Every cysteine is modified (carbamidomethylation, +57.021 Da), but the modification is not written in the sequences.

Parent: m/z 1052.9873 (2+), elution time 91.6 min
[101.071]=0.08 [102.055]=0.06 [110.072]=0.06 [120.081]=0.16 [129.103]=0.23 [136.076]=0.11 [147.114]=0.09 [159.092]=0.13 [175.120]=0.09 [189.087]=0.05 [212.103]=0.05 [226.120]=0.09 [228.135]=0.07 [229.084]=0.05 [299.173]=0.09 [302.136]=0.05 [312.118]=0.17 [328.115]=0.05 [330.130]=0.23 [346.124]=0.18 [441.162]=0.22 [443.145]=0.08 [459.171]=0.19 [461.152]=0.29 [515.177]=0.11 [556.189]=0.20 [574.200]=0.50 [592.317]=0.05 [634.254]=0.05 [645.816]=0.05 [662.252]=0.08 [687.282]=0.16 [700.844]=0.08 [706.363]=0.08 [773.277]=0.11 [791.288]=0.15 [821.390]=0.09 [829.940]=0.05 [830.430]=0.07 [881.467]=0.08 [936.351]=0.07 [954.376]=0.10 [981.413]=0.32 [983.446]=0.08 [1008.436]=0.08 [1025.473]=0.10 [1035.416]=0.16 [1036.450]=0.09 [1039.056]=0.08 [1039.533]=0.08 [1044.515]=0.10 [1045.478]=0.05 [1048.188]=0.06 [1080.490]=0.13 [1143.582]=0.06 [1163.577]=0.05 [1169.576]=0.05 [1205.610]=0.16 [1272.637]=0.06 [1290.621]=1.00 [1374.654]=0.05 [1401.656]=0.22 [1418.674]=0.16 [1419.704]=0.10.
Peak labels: 101.071 [Q immonium], 102.055 [E immonium], 129.103 [y1-H2O], 147.114 [y1], 226.120 [internal QP], 229.084 [b2], 302.136 [a3], 312.118 [b3-H2O], 328.115 [internal DTE-H2O], 330.130 [b3], 346.124 [internal DTE], 441.162 [b4-H2O], 459.171 [b4], 461.152 [internal DTED], 556.189 [b5-H2O], 574.200 [b5], 592.317 [y6], 645.816 [y12++], 687.282 [b6], 700.844 [y13-H2O++], 706.363 [y7], 821.390 [y8], 981.413 [y9], 1008.436 [b9-NH3], 1025.473 [b9], 1080.490 [y10], 1290.621 [y12], 1401.656 [y13-NH3], 1418.674 [y13]
Peptide call: [+42.0106]-ADTEDIQPLVCDNGTGMVK (0.99)
Molecular formula: C86H141N23O34S2
Monoisotopic mass: 2103.9453 Da
Precursor error: +7.0 ppm
Bonds covered: 12 of 18
Residues the ladder does not order: A1-D2, P8-L9, G14-V18

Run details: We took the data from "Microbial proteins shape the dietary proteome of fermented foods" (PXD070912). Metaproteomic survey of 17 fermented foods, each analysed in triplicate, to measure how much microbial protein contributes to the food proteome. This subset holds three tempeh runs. Experimental condition: material: tempeh; extract: SDS lysate, S-Trap tryptic peptides. The digestion used trypsin. Spectra from Orbitrap Exploris 480, fragmentation method HCD.